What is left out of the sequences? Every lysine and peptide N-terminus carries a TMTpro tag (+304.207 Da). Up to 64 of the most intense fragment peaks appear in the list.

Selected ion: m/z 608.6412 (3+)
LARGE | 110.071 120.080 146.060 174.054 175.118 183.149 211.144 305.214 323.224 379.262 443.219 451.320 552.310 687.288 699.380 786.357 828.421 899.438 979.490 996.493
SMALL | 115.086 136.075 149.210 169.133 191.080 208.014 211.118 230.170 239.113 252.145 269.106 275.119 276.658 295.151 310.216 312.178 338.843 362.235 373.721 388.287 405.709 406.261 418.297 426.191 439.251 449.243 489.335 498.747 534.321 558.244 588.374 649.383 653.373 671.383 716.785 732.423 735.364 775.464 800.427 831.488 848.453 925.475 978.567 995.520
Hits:
1) GW[Trp->Kynurenin]FEPIVEDMHR: 0.90
Modifications: oxidation to kynurenine on W2
Molecular formula: C76[13C]7H123N19[15N]2O23S
Theoretical neutral mass: 1822.8997 Da
Error: +1.1 ppm
Explained intensity: 59%
Bonds covered: 11 of 11
Protein: Apolipoprotein E (Apoe, P08226)
Organism: Mus musculus
Marked peaks: 110.071 (imm(H)), 120.080 (imm(F)), 175.118 (y(1)), 183.149 (PI-CO internal), 211.144 (PI internal), 269.106 (MH internal), 295.151 (y(2)-NH3), 305.214 (whole tag), 312.178 (y(2)), 362.235 (b(1)), 426.191 (y(3)-NH3), 443.219 (y(3)), 498.747 (y(8)++), 552.310 (b(2)), 558.244 (y(4)), 671.383 (a(3)), 687.288 (y(5)), 699.380 (b(3)), 786.357 (y(6)), 800.427 (a(4)), 828.421 (b(4)), 899.438 (y(7)), 925.475 (b(5)), 996.493 (y(8))

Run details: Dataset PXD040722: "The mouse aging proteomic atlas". Species of origin: Mus musculus. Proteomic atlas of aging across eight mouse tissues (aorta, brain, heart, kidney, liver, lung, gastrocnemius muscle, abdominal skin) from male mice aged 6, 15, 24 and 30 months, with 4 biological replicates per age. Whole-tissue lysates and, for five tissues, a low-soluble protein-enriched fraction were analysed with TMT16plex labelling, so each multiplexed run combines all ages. Sample details: strain: C57BL/6J; genotype: wild type; mixed in run: ages 6, 15, 24 and 30 months. Digestion protease: trypsin. The data come from Orbitrap Fusion Lumos.